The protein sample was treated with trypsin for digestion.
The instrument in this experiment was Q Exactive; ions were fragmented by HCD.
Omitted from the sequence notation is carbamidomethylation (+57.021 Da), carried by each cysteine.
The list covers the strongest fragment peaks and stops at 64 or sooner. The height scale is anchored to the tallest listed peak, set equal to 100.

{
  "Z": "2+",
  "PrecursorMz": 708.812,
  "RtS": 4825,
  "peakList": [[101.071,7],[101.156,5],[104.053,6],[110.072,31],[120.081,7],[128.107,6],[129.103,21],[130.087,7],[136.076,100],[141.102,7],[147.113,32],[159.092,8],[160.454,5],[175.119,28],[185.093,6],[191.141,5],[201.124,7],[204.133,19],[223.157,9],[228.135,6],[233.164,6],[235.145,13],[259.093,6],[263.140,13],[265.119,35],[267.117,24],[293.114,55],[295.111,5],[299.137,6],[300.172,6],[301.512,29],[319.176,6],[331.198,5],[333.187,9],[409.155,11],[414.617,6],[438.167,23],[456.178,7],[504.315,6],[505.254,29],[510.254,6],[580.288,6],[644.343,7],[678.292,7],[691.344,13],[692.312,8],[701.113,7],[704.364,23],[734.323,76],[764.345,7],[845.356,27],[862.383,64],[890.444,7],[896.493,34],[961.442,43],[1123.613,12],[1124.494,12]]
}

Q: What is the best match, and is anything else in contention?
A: EYYVQGGDWGSR
Assignment confidence: 99%

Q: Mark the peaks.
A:
y1	175.119
y3	319.176
y4	505.254
y7	734.323
y8	862.383
b2	293.114
b3	456.178
y8-NH3	845.356
b3-H2O	438.167
a2	265.119
int(VQ)	228.135
int(YV-CO)	235.145
int(YV)	263.140
Q immonium	101.071
Y immonium	136.076
W immonium	159.092

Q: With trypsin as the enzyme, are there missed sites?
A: Count: 0.

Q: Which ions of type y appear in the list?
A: y1, y3, y4, y7 and y8.

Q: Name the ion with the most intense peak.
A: m/z 136.076 is Y immonium: the immonium ion of tyrosine.

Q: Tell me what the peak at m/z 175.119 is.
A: Peak at m/z 175.119, assigned y1: the last residue (R), charge 1+.